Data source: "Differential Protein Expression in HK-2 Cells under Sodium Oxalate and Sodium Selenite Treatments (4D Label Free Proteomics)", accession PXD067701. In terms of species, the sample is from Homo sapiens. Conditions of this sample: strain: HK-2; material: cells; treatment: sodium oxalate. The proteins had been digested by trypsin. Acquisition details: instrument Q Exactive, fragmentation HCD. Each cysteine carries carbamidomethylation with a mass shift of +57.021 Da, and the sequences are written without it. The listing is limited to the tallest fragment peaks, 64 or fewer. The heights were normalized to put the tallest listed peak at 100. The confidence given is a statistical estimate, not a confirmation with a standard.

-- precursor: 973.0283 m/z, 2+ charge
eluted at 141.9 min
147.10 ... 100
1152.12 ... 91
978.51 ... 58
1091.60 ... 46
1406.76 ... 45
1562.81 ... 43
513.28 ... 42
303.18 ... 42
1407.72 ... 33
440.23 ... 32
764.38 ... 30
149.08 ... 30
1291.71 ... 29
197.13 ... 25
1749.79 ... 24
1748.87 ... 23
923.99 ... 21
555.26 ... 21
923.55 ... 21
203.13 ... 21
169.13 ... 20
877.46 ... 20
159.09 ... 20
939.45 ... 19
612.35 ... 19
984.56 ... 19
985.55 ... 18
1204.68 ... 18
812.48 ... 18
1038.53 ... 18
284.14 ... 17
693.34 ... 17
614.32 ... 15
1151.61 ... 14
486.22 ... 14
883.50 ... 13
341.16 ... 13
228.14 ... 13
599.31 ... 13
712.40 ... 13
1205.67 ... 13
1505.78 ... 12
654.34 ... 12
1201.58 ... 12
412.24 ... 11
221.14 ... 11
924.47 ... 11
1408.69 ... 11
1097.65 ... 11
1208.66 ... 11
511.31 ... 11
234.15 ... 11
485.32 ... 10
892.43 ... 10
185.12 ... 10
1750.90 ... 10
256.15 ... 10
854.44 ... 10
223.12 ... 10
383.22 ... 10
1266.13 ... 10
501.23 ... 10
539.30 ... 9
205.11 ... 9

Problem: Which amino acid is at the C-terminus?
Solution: It is arginine (R).

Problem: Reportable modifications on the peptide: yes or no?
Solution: No modifications to list.

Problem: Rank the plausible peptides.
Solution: VPWGVDSLITLAFQDQR
Reliability: 99%

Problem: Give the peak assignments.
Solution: 159.09: imm. W; 169.13: a2; 197.13: b2; 303.18: y2; 383.22: b3; 440.23: b4; 539.30: b5; 555.26: internal PWGVD; 654.34: b6; 693.34: y5; 764.38: y6; 854.44: b8; 877.46: y7; 978.51: y8; 1091.60: y9; 1204.68: y10; 1291.71: y11; 1406.76: y12; 1562.81: y14

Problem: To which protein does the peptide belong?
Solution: Fascin (FSCN1, Q16658), residues 169 to 185.

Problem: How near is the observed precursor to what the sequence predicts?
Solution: Calculated m/z 973.0125 implies an error of +16.2 ppm.

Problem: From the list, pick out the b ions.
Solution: b2, b3, b4, b5, b6 and b8.